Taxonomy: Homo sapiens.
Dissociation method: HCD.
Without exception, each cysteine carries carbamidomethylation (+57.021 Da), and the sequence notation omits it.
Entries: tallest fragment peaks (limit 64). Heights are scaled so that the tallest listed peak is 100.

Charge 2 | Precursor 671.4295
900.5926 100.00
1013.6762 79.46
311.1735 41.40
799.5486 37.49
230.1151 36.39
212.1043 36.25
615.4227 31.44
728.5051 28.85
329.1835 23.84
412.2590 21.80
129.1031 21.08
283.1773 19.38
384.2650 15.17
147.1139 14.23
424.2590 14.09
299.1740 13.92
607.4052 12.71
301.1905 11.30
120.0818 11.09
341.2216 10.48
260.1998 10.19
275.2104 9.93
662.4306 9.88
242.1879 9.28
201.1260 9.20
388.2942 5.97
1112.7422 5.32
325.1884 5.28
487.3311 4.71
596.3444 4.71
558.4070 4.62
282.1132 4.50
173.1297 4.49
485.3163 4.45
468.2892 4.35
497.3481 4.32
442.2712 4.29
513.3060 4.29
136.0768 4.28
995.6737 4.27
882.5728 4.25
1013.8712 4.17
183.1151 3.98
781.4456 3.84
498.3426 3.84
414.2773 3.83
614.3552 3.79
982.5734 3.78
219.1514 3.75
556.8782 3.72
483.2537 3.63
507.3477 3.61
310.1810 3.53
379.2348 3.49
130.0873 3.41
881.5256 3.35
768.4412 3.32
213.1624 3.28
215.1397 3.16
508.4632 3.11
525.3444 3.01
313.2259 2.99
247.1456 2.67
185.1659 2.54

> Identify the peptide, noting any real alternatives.
GATVLTALGGILKK
Match confidence: secure, 99%
Competing matches: n/a

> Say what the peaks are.
  129.1031 y1-H2O
  130.0873 y1-NH3
  147.1139 y1
  173.1297 internal TV-CO
  183.1151 internal TV-H2O
  185.1659 internal VL-CO
  201.1260 internal TV
  212.1043 b3-H2O
  213.1624 internal VL
  215.1397 internal LT
  230.1151 b3
  242.1879 internal LK
  275.2104 y2
  299.1740 internal ALGG
  301.1905 a4
  311.1735 b4-H2O
  329.1835 b4
  341.2216 internal LGGI
  388.2942 y3
  414.2773 a5
  424.2590 b5-H2O
  442.2712 b5
  498.3426 y10-H2O²⁺
  507.3477 y10²⁺
  556.8782 y11²⁺
  558.4070 y5
  596.3444 b7-H2O
  607.4052 y12²⁺
  614.3552 b7
  615.4227 y6
  662.4306 precursor-H2O²⁺
  728.5051 y7
  799.5486 y8
  882.5728 y9-H2O
  900.5926 y9
  995.6737 y10-H2O
  1013.6762 y10
  1112.7422 y11